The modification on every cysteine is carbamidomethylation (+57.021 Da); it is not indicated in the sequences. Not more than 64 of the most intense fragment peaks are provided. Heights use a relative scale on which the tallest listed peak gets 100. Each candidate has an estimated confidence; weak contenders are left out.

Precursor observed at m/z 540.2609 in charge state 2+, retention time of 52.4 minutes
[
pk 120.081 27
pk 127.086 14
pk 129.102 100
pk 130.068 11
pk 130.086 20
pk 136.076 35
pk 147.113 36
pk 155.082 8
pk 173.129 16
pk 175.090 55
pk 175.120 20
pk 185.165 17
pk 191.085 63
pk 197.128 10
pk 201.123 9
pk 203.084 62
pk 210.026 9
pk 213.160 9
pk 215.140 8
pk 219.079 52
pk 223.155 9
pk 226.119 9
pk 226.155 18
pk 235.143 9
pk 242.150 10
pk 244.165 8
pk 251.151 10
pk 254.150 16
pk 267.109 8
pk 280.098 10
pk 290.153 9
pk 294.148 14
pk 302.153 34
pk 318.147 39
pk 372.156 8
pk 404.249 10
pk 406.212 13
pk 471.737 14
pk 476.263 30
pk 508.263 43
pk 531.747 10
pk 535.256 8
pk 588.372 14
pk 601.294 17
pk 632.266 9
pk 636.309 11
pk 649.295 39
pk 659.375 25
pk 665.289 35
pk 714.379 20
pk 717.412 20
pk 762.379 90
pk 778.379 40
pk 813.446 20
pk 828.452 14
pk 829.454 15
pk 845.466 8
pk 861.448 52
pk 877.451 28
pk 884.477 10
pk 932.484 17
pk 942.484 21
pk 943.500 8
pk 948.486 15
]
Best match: M[Oxidation]AVLNEQMK (very high)
Modifications: oxidation on M1
Calculated mass: 1078.5151 Da
Error: -7.3 ppm
Bonds covered: 7 of 8
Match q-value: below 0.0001
Species: Cricetulus griseus
Order not fixed by the main ion series: Q7-M8
Labelled peaks: y(1)-H2O (129.102); y(6) (762.379); a(2) (191.085); y(7) (861.448); b(2) (219.079); p-CH4SO++ (508.263); y(5) (649.295); b(3) (318.147); y(1) (147.113); y(1)-NH3 (130.086); y(8) (932.484); b(3)-CH4SO (254.150); y(3) (406.212); p-NH3++ (531.747); a(3) (290.153); y(5)-NH3 (632.266); y(4) (535.256); b(2)-CH4SO (155.082)
Probably mixed in: KISGTTALQEALKEK, 3+, precursor 539.64. Ions: y(3) (404.249); y(5) (588.372); b(7) (659.375); y(6) (717.412); y(7) (845.466)

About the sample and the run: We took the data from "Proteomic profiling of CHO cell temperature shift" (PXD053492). Biological source: Cricetulus griseus. Sample details: strain: CHO-K1 (monoclonal antibody producing); material: cells; medium: SFM-II; treatment: 37 °C (no shift). Peptides were generated by digestion with trypsin. The peptide ions were fragmented by HCD; the mass spectrometer was Orbitrap Eclipse.